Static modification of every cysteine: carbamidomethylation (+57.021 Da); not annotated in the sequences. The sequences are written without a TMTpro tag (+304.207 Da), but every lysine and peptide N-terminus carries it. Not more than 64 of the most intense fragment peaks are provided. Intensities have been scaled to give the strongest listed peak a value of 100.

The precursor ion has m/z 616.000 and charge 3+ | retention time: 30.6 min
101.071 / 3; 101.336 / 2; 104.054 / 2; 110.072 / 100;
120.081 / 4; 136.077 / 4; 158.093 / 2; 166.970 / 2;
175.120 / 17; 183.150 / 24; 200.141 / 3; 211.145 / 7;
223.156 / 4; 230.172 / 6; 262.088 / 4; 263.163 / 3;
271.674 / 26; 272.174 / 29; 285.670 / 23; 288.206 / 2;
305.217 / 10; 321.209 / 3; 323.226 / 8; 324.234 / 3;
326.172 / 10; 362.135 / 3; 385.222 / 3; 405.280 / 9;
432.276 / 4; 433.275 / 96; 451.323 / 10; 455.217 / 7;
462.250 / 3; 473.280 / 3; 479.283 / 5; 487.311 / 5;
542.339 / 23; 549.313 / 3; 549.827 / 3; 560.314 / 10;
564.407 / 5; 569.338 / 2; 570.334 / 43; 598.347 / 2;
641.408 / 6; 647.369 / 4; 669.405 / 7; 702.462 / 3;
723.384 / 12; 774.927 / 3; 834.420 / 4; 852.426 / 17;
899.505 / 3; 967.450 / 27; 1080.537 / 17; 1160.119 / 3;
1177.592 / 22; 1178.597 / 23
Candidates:
* QHVPLDEYSANLR - 99%
Modifications: only the fixed ones
Chemical formula: C75[13C]7H129N21[15N]2O25
Cleavages seen: 11 of 12
Protein match: Isoamyl acetate-hydrolyzing esterase 1 homolog (Iah1, Q9DB29)
Residues: 100-112
Organism: Mus musculus
Neutral mass: 1844.978 Da
Fragment ions: imm. Q = 101.071, imm. H = 110.072, imm. Y = 136.077, y1-NH3+ = 158.093, y1+ = 175.120, int PL-CO = 183.150, int PL = 211.145, b2++ = 285.670, y2+ = 288.206, tag ion = 305.217, int PLD = 326.172, y3-NH3+ = 385.222, a1+ = 405.280, b1+ = 433.275, int PLDE = 455.217, y4+ = 473.280, a2+ = 542.339, y5+ = 560.314, b2+ = 570.334, a3+ = 641.408, b3+ = 669.405, y6+ = 723.384, y7-H2O+ = 834.420, y7+ = 852.426, y8+ = 967.450, y9+ = 1080.537, y10+ = 1177.592, y10+ iso1 = 1178.597

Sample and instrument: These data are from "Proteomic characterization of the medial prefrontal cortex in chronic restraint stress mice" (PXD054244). The analysed material came from Mus musculus. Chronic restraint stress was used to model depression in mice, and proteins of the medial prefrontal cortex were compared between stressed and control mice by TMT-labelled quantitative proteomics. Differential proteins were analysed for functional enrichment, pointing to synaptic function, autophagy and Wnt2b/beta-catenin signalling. Digestion was done with trypsin. The spectra were recorded on Orbitrap Fusion Lumos.